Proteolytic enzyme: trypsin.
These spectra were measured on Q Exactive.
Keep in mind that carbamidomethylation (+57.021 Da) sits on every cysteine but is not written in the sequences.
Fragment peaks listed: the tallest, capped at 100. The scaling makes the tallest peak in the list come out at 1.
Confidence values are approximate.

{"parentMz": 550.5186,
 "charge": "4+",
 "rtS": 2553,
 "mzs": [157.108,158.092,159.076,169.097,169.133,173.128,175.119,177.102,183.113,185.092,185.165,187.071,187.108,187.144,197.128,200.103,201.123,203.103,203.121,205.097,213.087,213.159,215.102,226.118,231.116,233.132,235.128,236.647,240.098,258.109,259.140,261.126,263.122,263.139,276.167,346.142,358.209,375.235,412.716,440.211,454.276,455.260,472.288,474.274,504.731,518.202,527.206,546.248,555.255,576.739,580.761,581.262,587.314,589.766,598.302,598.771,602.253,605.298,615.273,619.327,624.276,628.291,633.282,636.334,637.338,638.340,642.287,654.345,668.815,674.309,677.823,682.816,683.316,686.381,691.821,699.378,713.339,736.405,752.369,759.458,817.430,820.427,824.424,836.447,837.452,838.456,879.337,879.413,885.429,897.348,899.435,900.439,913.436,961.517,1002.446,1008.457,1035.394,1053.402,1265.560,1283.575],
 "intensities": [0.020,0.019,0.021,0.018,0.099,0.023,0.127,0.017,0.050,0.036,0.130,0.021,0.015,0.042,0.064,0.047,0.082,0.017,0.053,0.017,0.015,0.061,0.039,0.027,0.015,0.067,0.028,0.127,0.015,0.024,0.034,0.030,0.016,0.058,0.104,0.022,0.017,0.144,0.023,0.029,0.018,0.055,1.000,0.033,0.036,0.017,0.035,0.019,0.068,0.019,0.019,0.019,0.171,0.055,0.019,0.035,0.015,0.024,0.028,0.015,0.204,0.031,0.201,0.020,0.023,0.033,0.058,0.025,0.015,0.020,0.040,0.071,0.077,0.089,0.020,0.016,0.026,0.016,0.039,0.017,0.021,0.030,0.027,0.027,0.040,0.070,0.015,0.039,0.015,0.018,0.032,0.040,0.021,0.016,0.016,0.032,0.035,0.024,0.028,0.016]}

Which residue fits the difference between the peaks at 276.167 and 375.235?
Observed difference: 99.068. Matching residue: valine (V). Residue mass: 99.068.

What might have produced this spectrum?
{"LVSSHSMHETSSVMVDPVTR": "99%"}

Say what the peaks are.
  157.108 y1-H2O
  158.092 y1-NH3
  169.097 int(VS-H2O)
  169.133 int(PV-CO)
  173.128 int(VT-CO)
  175.119 y1
  183.113 int(VT-H2O)
  185.092 int(DP-CO)
  185.165 a2
  187.108 int(VS)
  197.128 int(PV)
  201.123 int(VT)
  203.121 int(VM-CO)
  213.087 int(DP)
  213.159 b2
  215.102 int(VD)
  231.116 int(VM)
  236.647 y4 2+
  259.140 y2-NH3
  276.167 y2
  346.142 int(MVD)
  358.209 y3-NH3
  375.235 y3
  440.211 b8 2+
  454.276 y4-H2O
  455.260 y4-NH3
  472.288 y4
  504.731 b9 2+
  546.248 b10-H2O 2+
  555.255 b10 2+
  587.314 y5
  589.766 b11-H2O 2+
  598.771 b11 2+
  633.282 b12-H2O 2+
  642.287 b12 2+
  682.816 b13-H2O 2+
  683.316 b13-H2O 2+ iso1
  686.381 y6
  691.821 b13 2+
  817.430 y7
  879.413 b8
  1008.457 b9
  1265.560 b12-H2O
  1283.575 b12